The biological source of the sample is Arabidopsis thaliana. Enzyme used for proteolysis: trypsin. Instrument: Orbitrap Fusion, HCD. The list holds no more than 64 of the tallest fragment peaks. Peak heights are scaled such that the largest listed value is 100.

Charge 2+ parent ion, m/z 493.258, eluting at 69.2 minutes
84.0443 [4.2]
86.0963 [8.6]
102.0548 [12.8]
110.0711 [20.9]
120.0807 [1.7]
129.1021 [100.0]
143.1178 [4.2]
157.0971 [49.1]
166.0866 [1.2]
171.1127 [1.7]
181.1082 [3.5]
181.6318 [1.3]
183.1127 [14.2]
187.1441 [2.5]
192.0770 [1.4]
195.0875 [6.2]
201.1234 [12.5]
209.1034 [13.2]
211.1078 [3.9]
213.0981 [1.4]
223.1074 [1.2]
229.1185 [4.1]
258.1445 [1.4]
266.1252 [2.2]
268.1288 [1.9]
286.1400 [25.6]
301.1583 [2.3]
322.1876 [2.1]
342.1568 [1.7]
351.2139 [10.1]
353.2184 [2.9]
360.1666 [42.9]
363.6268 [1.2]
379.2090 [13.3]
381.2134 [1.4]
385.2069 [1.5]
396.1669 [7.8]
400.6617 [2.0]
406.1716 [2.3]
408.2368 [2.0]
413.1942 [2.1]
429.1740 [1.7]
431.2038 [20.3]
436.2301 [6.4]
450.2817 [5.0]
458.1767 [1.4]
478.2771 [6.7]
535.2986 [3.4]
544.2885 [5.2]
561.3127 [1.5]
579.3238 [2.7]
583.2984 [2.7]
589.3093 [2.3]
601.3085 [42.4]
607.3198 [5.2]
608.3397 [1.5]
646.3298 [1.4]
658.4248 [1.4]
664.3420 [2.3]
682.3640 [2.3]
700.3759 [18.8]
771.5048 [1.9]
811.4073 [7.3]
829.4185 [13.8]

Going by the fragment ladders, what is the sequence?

The precursor ion at m/z 493.258 carries charge 2+, so its neutral mass is 984.501 Da.

y ladder as read from the C-terminus, with water plus a proton (19.018) as the base:
y1 166.0866: +147.0688 = F
y2 223.1074: +57.0208 = G
y3 360.1666: +137.0592 = H
y4 431.2038: +71.0372 = A
y5 544.2885: +113.0847 = L/I
y6 601.3085: +57.0200 = G
y7 700.3759: +99.0674 = V
y8 829.4185: +129.0426 = E
From the last y ion up to MH+: 156.09 = possibly R, or G + V

b series read N-terminus first; origin at a proton (1.007):
b(n) 157.0971: +156.0898 = possibly R, or G + V
b(n) 286.1400: +129.0429 = E
b(n) 385.2069: +99.0669 = V

That gives <156.0898>EVGLAHGF; these steps do not settle the rest. I and L are not distinguished.

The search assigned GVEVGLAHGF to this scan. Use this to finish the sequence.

- GV: calculated 156.090, observed 156.0898
Peptide mass: 984.503 Da (calculated).

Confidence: 99%
Peak identities: 166.09 = y1; 223.11 = y2; 360.17 = y3; 431.20 = y4; 544.29 = y5; 601.31 = y6; 301.16 = y6(2+); 700.38 = y7; 829.42 = y8; 157.10 = b2; 286.14 = b3; 385.21 = b4; 342.16 = y3-H2O; 413.19 = y4-H2O; 811.41 = y8-H2O; 268.13 = b3-H2O; 608.34 = b7-H2O; 129.10 = a2; 258.14 = a3; 143.12 = GL-CO internal; 171.11 = GL internal; 181.11 = AH-CO internal; 195.09 = HG internal; 201.12 = VE-CO internal; 209.10 = AH internal; 211.11 = VE-H2O internal; 229.12 = VE internal; 266.13 = AHG internal; 322.19 = LAH internal; 379.21 = GLAH internal; 84.04 = immonium E-H2O; 86.10 = immonium L/I; 102.05 = immonium E; 110.07 = immonium H; 120.08 = immonium F